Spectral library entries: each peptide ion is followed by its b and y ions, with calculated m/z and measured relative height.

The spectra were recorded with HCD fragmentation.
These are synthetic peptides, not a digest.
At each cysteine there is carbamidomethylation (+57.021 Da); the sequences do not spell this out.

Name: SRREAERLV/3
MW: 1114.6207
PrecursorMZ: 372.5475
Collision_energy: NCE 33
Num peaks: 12
118.086 45 y1
200.624 60 b3^2
231.170 10 y2
244.140 17 b2
265.146 60 b4^2
300.664 24 b5^2
365.186 83 b6^2
387.271 50 y3
436.751 40 y7^2
516.314 93 y4
587.351 100 y5
716.394 26 y6

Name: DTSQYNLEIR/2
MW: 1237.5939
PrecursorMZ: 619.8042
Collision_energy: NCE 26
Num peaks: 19
175.119 14 y1
217.082 33 b2
288.203 20 y2
304.114 3 b3
417.246 25 y3
432.173 10 b4
468.251 7 y7^2
511.767 26 y8^2
530.330 18 y4
562.291 3 y9^2
595.236 8 b5
644.373 55 y5
709.279 2 b6
807.436 100 y6
822.363 4 b7
935.495 25 y7
951.405 2 b8
1022.527 39 y8
1064.490 1 b9

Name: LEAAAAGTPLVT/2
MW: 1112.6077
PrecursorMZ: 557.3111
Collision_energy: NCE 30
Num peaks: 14
120.066 100 y1
219.134 85 y2
243.134 86 b2
314.171 45 b3
332.218 3 y3
385.208 22 b4
429.271 62 y4
456.245 26 b5
527.282 26 b6
530.318 3 y5
584.304 16 b7
587.340 2 y6
658.377 4 y7
685.352 91 b8

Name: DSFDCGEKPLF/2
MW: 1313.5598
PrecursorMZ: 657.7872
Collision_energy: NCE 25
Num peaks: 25
166.086 74 y1
203.066 36 b2
279.170 15 y2
350.135 14 b3
376.223 89 y3
425.710 14 y7^2
465.162 43 b4
483.223 7 y8^2
504.318 63 y4
518.706 18 b9^2
556.758 90 y9^2
575.248 24 b10^2
600.274 7 y10^2
625.192 20 b5
633.361 14 y5
682.214 7 b6
690.382 83 y6
811.256 45 b7
850.413 89 y7
939.351 29 b8
965.440 100 y8
1036.404 8 b9
1112.508 22 y9
1149.488 34 b10
1199.540 2 y10

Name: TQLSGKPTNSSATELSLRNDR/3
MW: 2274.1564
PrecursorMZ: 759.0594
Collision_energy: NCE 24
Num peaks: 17
175.119 11 y1
230.114 36 b2
343.198 11 b3
430.230 8 b4
437.249 4 y7^2
487.251 2 b5
615.346 8 b6
674.844 1 y12^2
782.390 2 y14^2
830.916 100 y15^2
894.964 6 y16^2
923.474 23 y17^2
966.990 42 y18^2
1014.521 1 b10
1023.532 33 y19^2
1051.030 15 b20^2
1402.681 1 b14

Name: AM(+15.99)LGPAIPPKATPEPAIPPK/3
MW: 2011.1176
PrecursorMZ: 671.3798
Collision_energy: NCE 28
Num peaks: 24
147.113 4 y1
219.080 44 b2
244.166 6 y2
332.164 12 b3
341.218 78 y3
389.185 8 b4
424.747 3 y8^2
454.302 1 y4
475.271 1 y9^2
557.275 4 b6
574.837 1 y11^2
623.364 4 y12^2
670.359 13 b7
671.890 100 y13^2
728.432 5 y14^2
812.477 30 y16^2
840.988 38 y17^2
848.488 9 y8
897.530 46 y18^2
949.535 3 y9
1020.572 5 y10
1148.667 1 y11
1245.720 4 y12
1342.773 18 y13

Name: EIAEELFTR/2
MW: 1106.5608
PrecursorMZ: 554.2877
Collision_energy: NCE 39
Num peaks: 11
175.119 30 y1
243.134 19 b2
276.167 21 y2
314.171 3 b3
423.235 32 y3
443.214 7 b4
536.319 52 y4
665.362 61 y5
794.404 37 y6
865.441 100 y7
978.525 3 y8

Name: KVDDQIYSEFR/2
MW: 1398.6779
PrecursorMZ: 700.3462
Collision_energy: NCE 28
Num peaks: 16
228.171 24 b2
322.187 55 y2
343.198 23 b3
451.230 7 y3
458.225 44 b4
538.262 30 y4
586.283 7 b5
699.367 16 b6
701.325 77 y5
814.409 42 y6
862.430 9 b7
942.468 64 y7
1057.495 34 y8
1078.505 14 b9
1172.522 100 y9
1271.590 40 y10

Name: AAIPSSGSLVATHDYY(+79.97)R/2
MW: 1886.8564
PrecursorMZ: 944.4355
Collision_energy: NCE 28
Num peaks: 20
175.119 2 y1
256.166 3 b3
581.212 3 y3
681.298 3 y11^2
696.239 3 y4
724.814 5 y12^2
768.330 4 y13^2
816.856 100 y14^2
833.298 6 y5
873.398 10 y15^2
883.488 1 b10
934.345 7 y6
1005.383 16 y7
1104.451 8 y8
1217.535 3 y9
1304.567 2 y10
1361.589 4 y11
1448.621 3 y12
1535.653 4 y13
1632.705 15 y14

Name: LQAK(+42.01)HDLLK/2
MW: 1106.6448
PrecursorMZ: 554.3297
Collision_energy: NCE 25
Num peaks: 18
147.113 20 y1
242.150 44 b2
260.197 8 y2
313.187 9 b3
373.281 10 y3
424.735 4 b7^2
433.758 16 y7^2
483.293 6 b4
488.308 7 y4
497.788 32 y8^2
620.352 3 b5
625.367 17 y5
735.378 13 b6
795.472 14 y6
848.462 14 b7
866.509 100 y7
961.547 26 b8
994.568 3 y8

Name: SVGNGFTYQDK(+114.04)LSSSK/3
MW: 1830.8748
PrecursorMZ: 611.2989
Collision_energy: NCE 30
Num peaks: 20
147.113 25 y1
187.108 75 b2
234.145 14 y2
244.129 12 b3
321.177 25 y3
358.172 4 b4
382.219 6 y6^2
408.209 53 y4
521.293 27 y5
585.293 19 y9^2
635.817 28 y10^2
709.352 12 y11^2
737.862 26 y12^2
763.431 25 y6
794.884 17 y13^2
823.394 100 y14^2
878.458 49 y7
1006.516 57 y8
1169.580 40 y9
1270.627 45 y10

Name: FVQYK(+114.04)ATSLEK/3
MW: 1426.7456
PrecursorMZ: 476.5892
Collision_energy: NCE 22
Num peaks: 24
147.113 9 y1
238.639 1 y4^2
247.144 65 b2
276.155 9 y2
289.163 8 y5^2
324.682 2 y6^2
375.203 38 b3
389.239 7 y3
390.706 28 b5^2
426.224 12 b6^2
445.751 41 y7^2
476.271 55 y4
476.748 11 b7^2
520.264 3 b8^2
527.282 62 y8^2
538.266 15 b4
577.319 75 y5
591.312 93 y9^2
640.846 37 y10^2
648.356 100 y6
780.404 4 b5
851.441 6 b6
890.494 6 y7
1053.557 2 y8

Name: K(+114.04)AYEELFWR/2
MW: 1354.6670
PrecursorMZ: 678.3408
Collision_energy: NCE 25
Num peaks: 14
175.119 12 y1
314.182 35 b2
361.198 15 y2
477.246 19 b3
508.267 19 y3
606.288 11 b4
735.331 6 b5
750.393 18 y5
848.415 12 b6
879.436 32 y6
995.483 11 b7
1042.499 100 y7
1113.536 21 y8
1181.563 8 b8